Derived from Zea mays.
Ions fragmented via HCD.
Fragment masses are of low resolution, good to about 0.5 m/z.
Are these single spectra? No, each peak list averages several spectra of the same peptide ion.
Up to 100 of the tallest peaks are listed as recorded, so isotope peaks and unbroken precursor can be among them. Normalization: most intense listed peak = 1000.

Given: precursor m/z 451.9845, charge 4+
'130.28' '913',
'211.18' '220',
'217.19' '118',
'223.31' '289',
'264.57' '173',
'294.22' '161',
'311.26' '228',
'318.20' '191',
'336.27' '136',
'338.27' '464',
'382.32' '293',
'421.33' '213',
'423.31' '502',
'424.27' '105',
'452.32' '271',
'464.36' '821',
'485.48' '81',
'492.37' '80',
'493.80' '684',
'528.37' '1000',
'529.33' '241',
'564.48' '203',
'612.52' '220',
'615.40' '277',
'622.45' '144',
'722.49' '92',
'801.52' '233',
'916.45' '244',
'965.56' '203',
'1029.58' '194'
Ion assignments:
528.37	y4
615.40	y5 +S
801.52	y6 +W
916.45	y7 +D
1029.58	y8 +L
612.52	y10²⁺ +GH
338.27	b3-H2O
564.48	b5-H2O
622.45	b6-NH3
493.80	b9-H2O²⁺
529.33	y4 isotope
Rank 1: QQVLLGHLDWSPM[Oxidation]HK - 90%
PTMs: oxidation on M13; Chemical formula: C81H125N23O22S; Calculated mass: 1803.9090 Da; Matched intensity: 43%; Backbone bonds with an ion: 6 of 14; Stretches of unproven order: Q1-L5, G6-H7, P12-K15